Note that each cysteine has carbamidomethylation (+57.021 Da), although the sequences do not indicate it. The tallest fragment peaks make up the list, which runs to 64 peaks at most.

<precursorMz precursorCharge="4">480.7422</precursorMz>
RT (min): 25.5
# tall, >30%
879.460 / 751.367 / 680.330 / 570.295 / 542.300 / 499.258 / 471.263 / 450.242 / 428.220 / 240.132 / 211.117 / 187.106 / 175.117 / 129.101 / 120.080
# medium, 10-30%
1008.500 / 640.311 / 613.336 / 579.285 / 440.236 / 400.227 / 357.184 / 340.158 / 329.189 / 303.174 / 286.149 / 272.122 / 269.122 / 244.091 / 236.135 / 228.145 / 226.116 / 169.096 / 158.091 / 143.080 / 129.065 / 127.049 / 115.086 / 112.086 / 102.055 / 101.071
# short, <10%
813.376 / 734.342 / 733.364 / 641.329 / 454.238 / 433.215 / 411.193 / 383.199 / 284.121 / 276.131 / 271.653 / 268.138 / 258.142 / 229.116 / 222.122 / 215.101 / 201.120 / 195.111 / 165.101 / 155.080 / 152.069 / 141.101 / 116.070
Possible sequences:
1. AREAAAAGDVEKATEFQR | confident, 99%
PTMs: none | Molecular formula: C80H130N26O29 | Monoisotopic mass: 1918.9497 Da | Precursor error: -5.2 ppm | Explained intensity: 82% | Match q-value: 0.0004 | Protein match: Small ribosomal subunit protein bS20 (rpsT, Q9RDM3) | Protein positions: 35-52 | Taxon: Streptomyces coelicolor | Precursor neutral mass: 1918.940 Da
Assignments: 101.071 imm Q, 102.055 imm E, 112.086 imm R-NH3, 115.086 int AA-CO, 120.080 imm F, 129.065 int AG, 143.080 int AA, 158.091 y1-NH3, 175.117 y1, 187.106 int DV-CO, 201.120 int VE-CO, 211.117 b2-NH3, 215.101 int DV, 228.145 b2, 229.116 int VE, 240.132 int EK-H2O, 244.091 int AGD, 258.142 int EK, 272.122 int EAA, 276.131 int FQ, 286.149 y2-NH3, 303.174 y2, 329.189 a3, 340.158 b3-NH3, 357.184 b3, 400.227 a4, 411.193 b4-NH3, 428.220 b4, 433.215 y3-NH3, 440.236 y7^2, 450.242 y3, 471.263 a5, 499.258 b5, 542.300 a6, 570.295 b6, 579.285 y4, 613.336 a7, 640.311 y11^2, 641.329 b7, 680.330 y5, 733.364 y6-H2O, 734.342 y6-NH3, 751.367 y6, 813.376 b9, 879.460 y7, 1008.500 y8

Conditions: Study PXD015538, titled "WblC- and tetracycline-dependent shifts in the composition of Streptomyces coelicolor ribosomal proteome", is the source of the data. The sample under study is from Streptomyces coelicolor A3(2). Recorded for this sample: strain: A3(2); material: 70S ribosome fraction; genotype: wblC deletion mutant; treatment: tetracycline; dose: 0.25 µg/ml; time: 2 h. Proteins were cut into peptides with trypsin. These are HCD spectra acquired on Q Exactive.